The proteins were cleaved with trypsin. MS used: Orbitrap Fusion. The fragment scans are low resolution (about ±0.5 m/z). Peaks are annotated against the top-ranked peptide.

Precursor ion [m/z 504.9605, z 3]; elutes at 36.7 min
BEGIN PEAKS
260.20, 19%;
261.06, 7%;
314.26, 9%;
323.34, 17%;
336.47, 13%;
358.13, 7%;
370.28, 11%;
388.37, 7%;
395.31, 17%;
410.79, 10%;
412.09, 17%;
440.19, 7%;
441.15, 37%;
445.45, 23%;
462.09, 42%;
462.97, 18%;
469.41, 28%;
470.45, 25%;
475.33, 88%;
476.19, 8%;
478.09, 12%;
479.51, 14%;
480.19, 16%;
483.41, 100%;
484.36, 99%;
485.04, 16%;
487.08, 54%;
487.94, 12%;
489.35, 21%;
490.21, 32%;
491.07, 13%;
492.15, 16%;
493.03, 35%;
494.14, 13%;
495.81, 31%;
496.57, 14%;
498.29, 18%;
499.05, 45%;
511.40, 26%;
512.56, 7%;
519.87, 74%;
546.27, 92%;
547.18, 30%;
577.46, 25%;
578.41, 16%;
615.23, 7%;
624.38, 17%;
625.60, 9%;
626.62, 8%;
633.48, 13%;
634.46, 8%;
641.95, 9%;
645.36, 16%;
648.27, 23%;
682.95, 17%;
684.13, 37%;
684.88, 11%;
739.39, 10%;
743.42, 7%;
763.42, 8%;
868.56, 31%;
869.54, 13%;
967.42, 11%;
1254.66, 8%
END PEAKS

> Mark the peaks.
- 260.20: y(2)
- 388.37: y(3)
- 475.33: y(4)
- 546.27: y(5)
- 645.36: y(6)
- 445.45: y(8)(2+)
- 511.40: b(5)
- 624.38: b(6)
- 739.39: b(7)
- 868.56: b(8)
- 519.87: b(10)(2+)
- 684.13: b(13)(2+)
- 395.31: b(4)-NH3
- 483.41: a(5)
- 323.34: y(6)(2+) or b(3)-H2O
- 370.28: b(7)(2+) or y(3)-H2O
- 499.05: parent-H2O(3+)
- 476.19: y(4) iso1
- 512.56: b(5) iso1
- 547.18: y(5) iso1
- 869.54: b(8) iso1

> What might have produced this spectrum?
INIAVLDEVASQIK
Confidence: very high, 99%

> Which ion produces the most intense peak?
The peak at m/z 483.41 belongs to a(5), i.e. the first 5 residues (INIAV), charge 1+, minus CO.

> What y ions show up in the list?
y2, y3, y4, y5, y6 and y8.

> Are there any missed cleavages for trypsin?
None.

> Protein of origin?
Methionine aminopeptidase (map, A0ABT5UMD4), residues 62 to 75; number of other genes with the same peptide: 1.